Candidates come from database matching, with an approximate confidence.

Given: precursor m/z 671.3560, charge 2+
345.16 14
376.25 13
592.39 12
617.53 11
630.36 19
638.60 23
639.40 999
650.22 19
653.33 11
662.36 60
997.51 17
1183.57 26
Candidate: [TMT6plex]-DSASASM[Oxidation]AK[TMT6plex] (prob. 0.60)
Interpreted peaks:
345.16 14 b1+
376.25 13 y1+
592.39 12 ?
617.53 11 ?
630.36 19 ?
638.60 23 ?
639.40 999 ?
650.22 19 ?
653.33 11 ?
662.36 60 precursor-H2O++
997.51 17 ?
1183.57 26 ?

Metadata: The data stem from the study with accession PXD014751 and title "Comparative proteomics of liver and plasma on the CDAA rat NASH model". Derived from Rattus norvegicus. Conditions of this sample: strain: Han Wistar (RjHan:WI); time: 12 weeks on diet; diet: CDAA and CSAA animals mixed in one TMT plex. Protein cleavage by trypsin. These are CID spectra acquired on Orbitrap Fusion Lumos. Low-resolution MS/MS; allow 0.5 m/z on fragment masses.